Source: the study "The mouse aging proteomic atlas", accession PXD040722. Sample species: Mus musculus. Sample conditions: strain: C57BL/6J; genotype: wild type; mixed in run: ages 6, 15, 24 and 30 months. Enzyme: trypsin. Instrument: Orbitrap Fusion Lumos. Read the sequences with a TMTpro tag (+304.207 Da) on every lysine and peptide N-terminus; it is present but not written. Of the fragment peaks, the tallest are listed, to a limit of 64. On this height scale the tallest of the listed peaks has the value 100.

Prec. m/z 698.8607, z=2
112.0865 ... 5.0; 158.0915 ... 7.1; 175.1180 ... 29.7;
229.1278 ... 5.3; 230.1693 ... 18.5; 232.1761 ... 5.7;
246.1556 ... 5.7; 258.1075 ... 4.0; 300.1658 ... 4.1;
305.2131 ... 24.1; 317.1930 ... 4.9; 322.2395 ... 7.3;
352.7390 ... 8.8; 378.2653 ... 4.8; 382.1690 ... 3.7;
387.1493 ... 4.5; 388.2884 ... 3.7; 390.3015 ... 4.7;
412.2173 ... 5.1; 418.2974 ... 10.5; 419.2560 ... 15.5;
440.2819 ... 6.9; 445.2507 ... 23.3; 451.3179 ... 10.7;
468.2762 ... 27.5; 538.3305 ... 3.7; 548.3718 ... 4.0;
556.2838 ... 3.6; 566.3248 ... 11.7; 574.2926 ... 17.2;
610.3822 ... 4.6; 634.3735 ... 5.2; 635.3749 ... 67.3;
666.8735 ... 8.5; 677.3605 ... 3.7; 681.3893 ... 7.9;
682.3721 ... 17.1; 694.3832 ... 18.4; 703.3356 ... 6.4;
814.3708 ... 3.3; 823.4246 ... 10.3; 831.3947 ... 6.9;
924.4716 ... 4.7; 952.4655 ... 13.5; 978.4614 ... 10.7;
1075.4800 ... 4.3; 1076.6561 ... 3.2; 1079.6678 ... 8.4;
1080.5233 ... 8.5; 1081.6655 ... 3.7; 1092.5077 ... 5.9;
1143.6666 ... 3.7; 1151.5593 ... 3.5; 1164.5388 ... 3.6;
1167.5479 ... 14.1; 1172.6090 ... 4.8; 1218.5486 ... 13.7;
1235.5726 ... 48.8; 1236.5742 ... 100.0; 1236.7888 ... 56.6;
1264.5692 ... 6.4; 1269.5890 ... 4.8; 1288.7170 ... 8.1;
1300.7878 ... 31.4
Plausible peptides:
  NFQEEQAAR - very high
Theoretical neutral mass: 1395.7067 Da | Precursor mass error: +0.1 ppm | Intensity explained: 31% | Backbone bonds with an ion: 8 of 8
Assignments:
112.0865 → imm(R-17)
158.0915 → y1-17
175.1180 → y1
229.1278 → y2-17
246.1556 → y2
300.1658 → y3-17
305.2131 → intact tag
317.1930 → y3
387.1493 → QEE internal
419.2560 → b1
445.2507 → y4
538.3305 → a2
556.2838 → y5-18
566.3248 → b2
574.2926 → y5
677.3605 → b3-17
694.3832 → b3
703.3356 → y6
814.3708 → y7-17
823.4246 → b4
831.3947 → y7
924.4716 → a5
952.4655 → b5
978.4614 → y8
1080.5233 → b6
1151.5593 → b7